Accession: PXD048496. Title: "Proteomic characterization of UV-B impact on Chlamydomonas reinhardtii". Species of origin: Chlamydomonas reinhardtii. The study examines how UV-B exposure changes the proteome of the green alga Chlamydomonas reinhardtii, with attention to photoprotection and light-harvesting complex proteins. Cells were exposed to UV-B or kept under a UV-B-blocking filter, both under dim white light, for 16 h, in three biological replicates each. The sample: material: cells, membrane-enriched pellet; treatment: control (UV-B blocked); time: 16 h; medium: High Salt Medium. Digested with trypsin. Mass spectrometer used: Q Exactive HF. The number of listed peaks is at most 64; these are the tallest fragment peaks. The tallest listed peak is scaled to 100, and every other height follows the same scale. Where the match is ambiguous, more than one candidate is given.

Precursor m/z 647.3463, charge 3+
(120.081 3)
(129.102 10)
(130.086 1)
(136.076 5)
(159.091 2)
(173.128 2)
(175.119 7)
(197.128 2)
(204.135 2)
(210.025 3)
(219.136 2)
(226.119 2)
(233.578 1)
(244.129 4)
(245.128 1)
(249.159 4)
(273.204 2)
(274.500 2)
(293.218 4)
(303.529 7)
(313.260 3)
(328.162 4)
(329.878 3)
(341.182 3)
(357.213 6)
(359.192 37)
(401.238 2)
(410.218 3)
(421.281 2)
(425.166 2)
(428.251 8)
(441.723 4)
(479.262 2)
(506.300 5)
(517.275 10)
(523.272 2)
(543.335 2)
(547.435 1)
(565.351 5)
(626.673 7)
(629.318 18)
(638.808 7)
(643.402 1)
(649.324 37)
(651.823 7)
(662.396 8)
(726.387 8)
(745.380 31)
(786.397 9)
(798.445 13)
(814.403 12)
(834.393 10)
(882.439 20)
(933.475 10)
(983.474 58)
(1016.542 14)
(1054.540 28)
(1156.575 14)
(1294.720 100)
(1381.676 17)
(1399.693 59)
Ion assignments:
175.119 y1
517.275 y4
745.380 y6
882.439 y7
441.723 y7²⁺
651.823 y11²⁺
1399.693 y12
814.403 y14²⁺
428.251 b4
1294.720 b12
1381.676 y12-H2O
244.129 internal-KD
245.128 internal-PF
357.213 internal-LKD
120.081 F immonium
Matches:
  ALKDLPFTATHVEENVR [99%]
PTMs: none
Cleavages seen: 9 of 16
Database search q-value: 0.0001
Protein: Phosphoglycerate mutase (CHLRE_06g293150v5, A0A2K3DQE1)
Position in protein: 192-208
Species: Chlamydomonas reinhardtii
Order taken from the database: A1-K3, F7-T10, E14-V16